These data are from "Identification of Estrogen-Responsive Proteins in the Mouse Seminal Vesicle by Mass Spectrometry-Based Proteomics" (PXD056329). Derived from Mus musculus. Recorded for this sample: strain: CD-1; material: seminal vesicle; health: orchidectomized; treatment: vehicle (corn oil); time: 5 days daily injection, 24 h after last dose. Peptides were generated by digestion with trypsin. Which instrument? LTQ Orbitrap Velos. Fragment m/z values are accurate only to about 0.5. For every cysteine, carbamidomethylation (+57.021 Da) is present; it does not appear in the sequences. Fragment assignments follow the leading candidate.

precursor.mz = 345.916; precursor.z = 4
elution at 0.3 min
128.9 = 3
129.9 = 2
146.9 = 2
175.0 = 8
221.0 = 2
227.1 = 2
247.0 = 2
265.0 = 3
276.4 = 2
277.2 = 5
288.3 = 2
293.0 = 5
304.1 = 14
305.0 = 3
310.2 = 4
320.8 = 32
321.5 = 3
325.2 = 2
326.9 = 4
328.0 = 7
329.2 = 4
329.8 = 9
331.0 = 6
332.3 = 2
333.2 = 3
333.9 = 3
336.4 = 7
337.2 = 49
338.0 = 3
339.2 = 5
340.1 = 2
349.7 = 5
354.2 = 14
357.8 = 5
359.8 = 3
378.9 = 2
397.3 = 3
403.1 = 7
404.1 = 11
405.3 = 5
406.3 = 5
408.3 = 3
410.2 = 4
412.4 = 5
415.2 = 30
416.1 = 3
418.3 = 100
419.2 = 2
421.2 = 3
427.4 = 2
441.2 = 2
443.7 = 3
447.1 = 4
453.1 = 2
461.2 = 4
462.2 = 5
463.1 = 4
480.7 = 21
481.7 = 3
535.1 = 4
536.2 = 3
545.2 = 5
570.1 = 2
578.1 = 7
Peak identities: 175.0 (y1+), 304.1 (y2+), 415.2 (y6++), 480.7 (y7++), 320.8 (y7+++), 418.3 (y9+++), 421.2 (b3+), 404.1 (b3-NH3+)
Suggested sequence: KYEMMKEHER
Conf.: almost certain
Mods: none
Calculated monoisotopic mass: 1379.6326 Da
Share of listed intensity explained: 46%
Backbone bonds with an ion: 5 of 9
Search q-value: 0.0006
Protein match: Nucleobindin-2 (Nucb2, P81117)
Location: 179-188
Measured neutral mass: 1379.635 Da
Order not shown by the fragments: Y2-E3, M5-H8